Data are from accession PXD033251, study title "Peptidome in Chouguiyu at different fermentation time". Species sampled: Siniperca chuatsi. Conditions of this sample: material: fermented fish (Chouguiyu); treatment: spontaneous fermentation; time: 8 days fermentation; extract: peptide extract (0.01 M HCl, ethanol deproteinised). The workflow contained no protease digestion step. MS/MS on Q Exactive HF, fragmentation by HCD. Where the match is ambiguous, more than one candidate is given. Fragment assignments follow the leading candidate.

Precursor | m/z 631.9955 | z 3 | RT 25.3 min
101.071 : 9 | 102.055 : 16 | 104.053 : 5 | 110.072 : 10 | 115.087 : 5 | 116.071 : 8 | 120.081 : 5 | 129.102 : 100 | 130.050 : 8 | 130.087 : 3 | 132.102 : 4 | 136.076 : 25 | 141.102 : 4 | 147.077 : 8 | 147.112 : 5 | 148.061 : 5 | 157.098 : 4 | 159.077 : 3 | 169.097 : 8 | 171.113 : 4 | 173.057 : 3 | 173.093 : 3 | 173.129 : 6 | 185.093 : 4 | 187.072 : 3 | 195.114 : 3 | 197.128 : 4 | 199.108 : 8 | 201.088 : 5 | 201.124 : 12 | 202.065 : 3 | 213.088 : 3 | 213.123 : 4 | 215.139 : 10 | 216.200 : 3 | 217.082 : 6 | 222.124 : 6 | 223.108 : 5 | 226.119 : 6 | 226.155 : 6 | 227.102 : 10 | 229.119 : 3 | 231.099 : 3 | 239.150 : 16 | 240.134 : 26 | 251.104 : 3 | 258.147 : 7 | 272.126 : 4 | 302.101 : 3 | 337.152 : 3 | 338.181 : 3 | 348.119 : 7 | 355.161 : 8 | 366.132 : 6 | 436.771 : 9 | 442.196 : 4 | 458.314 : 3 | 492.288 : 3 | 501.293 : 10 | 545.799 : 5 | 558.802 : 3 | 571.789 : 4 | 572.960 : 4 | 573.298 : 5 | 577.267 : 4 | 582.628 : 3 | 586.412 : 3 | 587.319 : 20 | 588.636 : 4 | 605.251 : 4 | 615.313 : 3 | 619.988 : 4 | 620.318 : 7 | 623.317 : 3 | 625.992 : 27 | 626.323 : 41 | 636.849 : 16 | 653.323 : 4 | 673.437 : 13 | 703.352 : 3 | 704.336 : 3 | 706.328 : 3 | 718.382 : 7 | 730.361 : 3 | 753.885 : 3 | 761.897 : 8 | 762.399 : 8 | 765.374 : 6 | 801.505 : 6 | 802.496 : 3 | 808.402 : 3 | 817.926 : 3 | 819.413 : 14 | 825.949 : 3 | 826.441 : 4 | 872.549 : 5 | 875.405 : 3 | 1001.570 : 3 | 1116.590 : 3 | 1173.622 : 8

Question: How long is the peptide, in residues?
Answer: The peptide is 17 residues long.

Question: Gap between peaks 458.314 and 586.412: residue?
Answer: Gap 128.098: lysine (K), residue mass 128.095.

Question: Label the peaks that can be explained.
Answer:
| m/z | ion |
|---|---|
| 132.10 | y1 +L |
| 458.31 | y4 +RGI |
| 586.41 | y5 +K |
| 673.44 | y6 +S |
| 801.51 | y7 +Q |
| 436.77 | y8(2+) +A |
| 1001.57 | y9 +E |
| 501.29 | y9(2+) |
| 1116.59 | y10 +D |
| 558.80 | y10(2+) |
| 1173.62 | y11 +G |
| 587.32 | y11(2+) |
| 636.85 | y12(2+) +V |
| 718.38 | y13(2+) +Y |
| 761.90 | y14(2+) +S |
| 819.41 | y15(2+) +D |
| 492.29 | y9-H2O(2+) |
| 239.15 | b2-H2O |
| 240.13 | b2-NH3 |
| 120.08 | b2-H2O(2+) |
| 355.16 | b3-NH3 |
| 442.20 | b4-NH3 |
| 605.25 | b5-NH3 |
| 703.35 | b6-H2O |
| 704.34 | b6-NH3 |
| 875.41 | b8-H2O |
| 101.07 | a1 |
| 625.99 | precursor-H2O(3+) |
| 626.32 | precursor-NH3(3+) |
| 129.10 | VG-CO internal |
| 157.10 | VG internal |
| 171.11 | GI internal |
| 173.06 | GD internal |
| 173.09 | EA-CO internal |
| 201.09 | EA internal |
| 223.11 | SY-CO internal |
| 251.10 | SY internal |
| 272.13 | VGD internal |
| 302.10 | GDE internal |
| 348.12 | DSY-H2O internal |
| 366.13 | DSY internal |
| 102.06 | imm. E |
| 136.08 | imm. Y |
| 762.40 | y14(2+) isotope |

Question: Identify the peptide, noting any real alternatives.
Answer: QKDSYVGDEAQSKRGIL
How sure: 99%